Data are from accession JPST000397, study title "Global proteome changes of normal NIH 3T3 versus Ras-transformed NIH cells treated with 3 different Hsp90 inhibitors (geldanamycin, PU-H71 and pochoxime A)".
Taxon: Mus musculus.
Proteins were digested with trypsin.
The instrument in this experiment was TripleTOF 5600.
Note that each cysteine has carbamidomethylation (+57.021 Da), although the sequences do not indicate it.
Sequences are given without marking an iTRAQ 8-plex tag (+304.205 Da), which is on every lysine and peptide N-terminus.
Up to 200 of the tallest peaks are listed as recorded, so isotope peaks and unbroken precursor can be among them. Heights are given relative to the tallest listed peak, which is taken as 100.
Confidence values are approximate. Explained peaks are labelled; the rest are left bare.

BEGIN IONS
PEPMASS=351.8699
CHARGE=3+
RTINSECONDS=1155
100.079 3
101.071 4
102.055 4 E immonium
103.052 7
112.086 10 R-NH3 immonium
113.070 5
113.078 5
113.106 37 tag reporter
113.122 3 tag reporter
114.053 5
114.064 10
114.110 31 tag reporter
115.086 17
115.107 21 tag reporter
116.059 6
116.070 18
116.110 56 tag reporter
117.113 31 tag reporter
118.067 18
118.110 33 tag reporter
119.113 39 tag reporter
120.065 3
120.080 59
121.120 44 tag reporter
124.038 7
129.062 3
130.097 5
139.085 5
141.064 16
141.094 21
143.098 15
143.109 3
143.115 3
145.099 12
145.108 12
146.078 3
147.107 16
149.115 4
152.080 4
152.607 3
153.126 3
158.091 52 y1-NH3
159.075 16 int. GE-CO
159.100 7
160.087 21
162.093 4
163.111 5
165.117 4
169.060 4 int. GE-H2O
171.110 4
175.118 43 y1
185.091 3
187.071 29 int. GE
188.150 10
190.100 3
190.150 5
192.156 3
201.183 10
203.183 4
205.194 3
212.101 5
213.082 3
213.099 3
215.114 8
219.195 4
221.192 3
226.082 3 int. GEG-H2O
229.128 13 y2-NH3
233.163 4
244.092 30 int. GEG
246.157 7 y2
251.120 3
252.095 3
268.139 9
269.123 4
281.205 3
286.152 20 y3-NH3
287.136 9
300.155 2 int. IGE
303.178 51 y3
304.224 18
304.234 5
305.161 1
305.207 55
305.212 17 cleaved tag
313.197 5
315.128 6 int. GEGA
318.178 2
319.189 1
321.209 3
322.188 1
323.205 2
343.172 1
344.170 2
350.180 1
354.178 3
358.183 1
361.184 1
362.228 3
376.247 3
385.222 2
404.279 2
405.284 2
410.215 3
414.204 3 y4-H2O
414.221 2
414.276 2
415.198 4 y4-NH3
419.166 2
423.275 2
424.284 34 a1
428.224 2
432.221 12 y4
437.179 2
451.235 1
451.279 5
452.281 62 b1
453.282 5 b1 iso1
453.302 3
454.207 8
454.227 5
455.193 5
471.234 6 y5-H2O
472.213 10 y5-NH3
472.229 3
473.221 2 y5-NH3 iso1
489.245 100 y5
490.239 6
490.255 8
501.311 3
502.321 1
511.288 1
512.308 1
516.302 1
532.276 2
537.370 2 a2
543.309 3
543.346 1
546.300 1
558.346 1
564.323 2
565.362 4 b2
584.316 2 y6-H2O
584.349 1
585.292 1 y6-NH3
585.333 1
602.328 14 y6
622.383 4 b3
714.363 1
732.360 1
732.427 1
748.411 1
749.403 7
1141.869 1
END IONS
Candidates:
- FIGEGAR [very strong]
Chemical formula: C40[13C]7H76N13[15N]O13
Error: -4.1 ppm
Matched intensity: 57%
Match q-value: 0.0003
Protein: 26S proteasome regulatory subunit 8 (Psmc5, P62196)
Residues: 223-229
Organism: Mus musculus
Measured neutral mass: 1052.588 Da